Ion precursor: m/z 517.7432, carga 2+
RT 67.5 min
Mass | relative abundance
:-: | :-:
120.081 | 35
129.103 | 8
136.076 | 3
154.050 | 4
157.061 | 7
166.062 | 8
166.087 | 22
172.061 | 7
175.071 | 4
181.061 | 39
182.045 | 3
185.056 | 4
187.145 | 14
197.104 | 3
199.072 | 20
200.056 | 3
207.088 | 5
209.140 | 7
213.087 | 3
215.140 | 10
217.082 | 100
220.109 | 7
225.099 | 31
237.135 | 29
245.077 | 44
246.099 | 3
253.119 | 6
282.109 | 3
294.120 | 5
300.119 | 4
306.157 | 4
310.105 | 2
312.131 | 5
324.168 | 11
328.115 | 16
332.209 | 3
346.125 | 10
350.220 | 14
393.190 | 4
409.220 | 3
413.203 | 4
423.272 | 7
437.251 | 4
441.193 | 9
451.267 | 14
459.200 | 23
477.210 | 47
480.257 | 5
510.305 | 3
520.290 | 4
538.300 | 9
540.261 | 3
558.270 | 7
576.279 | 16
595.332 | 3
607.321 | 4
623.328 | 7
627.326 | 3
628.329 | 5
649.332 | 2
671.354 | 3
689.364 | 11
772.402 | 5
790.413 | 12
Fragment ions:
F immonium	120.08
internal SS-H2O	157.06
y1	166.09
internal SS	175.07
internal TL-CO	187.15
internal HS-CO	197.10
internal HS-H2O	207.09
internal VH-CO	209.14
internal TL	215.14
a2	217.08
internal HS	225.10
internal VH	237.14
b2	245.08
y2	253.12
internal HSS-H2O	294.12
internal VHS-H2O	306.16
internal HSS	312.13
internal VHS	324.17
b3-H2O	328.12
b3	346.13
internal LVH	350.22
internal LVHS	437.25
internal TLVH	451.27
y4-H2O	459.20
y4	477.21
y5	576.28
y6-H2O	671.35
y6	689.36
y7-H2O	772.40
y7	790.41
Rank 1: DETLVHSSF
Conf.: very high
Calculated monoisotopic mass: 1033.4716 Da
Intensity explained: 72%
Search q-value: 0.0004

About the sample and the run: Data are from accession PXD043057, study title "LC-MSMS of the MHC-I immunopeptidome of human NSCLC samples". The sample was prepared from Homo sapiens. Experimental condition: material: lung tumor tissue; clinical group: non-small cell lung carcinoma; extract: MHC class I immunoprecipitation (W6/32), eluted peptides. The peptides were not produced by a protease digestion step. The experiment used orbitrap as its mass spectrometer.